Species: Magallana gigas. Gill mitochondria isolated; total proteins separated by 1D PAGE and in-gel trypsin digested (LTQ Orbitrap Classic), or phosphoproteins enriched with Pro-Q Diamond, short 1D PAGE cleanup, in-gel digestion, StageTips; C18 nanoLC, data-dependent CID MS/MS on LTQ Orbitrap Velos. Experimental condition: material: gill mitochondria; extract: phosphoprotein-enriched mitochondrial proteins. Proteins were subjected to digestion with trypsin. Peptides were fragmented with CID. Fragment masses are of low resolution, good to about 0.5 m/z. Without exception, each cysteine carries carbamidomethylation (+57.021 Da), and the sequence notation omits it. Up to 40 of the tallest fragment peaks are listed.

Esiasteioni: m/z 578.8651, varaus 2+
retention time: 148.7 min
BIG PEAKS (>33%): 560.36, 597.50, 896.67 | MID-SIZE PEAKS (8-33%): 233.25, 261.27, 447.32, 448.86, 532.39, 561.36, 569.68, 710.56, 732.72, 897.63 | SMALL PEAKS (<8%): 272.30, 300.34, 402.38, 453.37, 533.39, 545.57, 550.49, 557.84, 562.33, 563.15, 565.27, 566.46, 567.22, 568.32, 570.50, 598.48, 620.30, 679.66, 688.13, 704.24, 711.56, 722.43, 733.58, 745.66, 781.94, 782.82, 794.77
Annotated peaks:
y5	597.50
y6 +I	710.56
y7 +W	896.67
y7^2	448.86
b2 +FI	261.27
b3 +W	447.32
b4 +I	560.36
a2	233.25
a4	532.39
b4 iso1	561.36
y5 iso1	598.48
y6 iso1	711.56
y7 iso1	897.63
Putative peptide: FIWIPVLLR (fairly high)
Modifications: none
Formula: C60H93N13O10
Error: -1.0 ppm
Intensity explained: 77%
Backbone bonds with an ion: 3 of 8
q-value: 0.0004